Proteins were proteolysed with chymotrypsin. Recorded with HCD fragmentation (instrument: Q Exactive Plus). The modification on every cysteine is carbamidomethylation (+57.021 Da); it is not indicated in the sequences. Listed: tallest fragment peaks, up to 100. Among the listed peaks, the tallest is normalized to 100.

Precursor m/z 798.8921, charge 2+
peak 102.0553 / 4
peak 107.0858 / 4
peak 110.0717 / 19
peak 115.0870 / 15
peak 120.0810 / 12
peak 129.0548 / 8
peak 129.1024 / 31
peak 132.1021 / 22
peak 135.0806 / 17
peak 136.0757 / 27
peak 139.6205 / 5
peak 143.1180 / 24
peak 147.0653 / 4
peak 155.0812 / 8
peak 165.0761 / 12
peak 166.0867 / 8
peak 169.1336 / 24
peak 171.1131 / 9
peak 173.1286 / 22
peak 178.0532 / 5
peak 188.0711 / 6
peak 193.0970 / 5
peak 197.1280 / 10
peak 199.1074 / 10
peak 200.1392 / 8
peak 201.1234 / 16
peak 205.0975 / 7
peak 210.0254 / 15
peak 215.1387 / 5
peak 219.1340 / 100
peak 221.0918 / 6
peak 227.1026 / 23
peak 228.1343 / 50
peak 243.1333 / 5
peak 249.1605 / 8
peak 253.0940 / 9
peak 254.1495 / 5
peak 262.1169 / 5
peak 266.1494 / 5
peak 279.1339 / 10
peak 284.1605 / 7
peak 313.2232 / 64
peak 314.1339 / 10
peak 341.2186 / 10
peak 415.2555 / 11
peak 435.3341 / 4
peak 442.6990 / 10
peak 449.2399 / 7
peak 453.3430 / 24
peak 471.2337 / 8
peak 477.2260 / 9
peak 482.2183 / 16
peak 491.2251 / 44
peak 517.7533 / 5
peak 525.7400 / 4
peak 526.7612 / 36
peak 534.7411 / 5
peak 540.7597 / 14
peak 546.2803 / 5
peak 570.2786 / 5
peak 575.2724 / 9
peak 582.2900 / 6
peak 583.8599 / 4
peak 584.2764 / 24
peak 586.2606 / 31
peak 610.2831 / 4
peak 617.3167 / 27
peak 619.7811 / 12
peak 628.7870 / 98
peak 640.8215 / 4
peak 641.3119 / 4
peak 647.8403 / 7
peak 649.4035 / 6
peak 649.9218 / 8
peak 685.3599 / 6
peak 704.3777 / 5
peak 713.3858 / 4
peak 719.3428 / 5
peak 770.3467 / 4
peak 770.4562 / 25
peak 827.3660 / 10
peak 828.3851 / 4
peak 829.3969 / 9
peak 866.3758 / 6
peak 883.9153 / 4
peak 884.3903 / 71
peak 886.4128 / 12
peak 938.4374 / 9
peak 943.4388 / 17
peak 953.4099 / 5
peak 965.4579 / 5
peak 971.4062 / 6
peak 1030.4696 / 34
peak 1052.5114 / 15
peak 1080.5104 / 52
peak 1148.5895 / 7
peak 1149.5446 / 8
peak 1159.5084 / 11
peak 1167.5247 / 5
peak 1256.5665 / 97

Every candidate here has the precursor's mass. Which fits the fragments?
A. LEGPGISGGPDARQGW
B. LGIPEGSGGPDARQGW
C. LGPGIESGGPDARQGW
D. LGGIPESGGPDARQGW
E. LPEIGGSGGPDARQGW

D.

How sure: confident
Fragment ions:
* 102.0553 = Imm-E
* 143.1180 = a2
* 171.1131 = b2
* 200.1392 = a3
* 205.0975 = y1
* 228.1343 = b3
* 262.1169 = y2
* 313.2232 = a4
* 314.1339 = int. PES
* 341.2186 = b4
* 471.2337 = int. DARQ
* 546.2803 = y4
* 617.3167 = y5
* 619.7811 = y12-H2O^2+
* 628.7870 = y12^2+
* 829.3969 = y7
* 886.4128 = y8
* 943.4388 = y9
* 1030.4696 = y10
* 1159.5084 = y11
* 1256.5665 = y12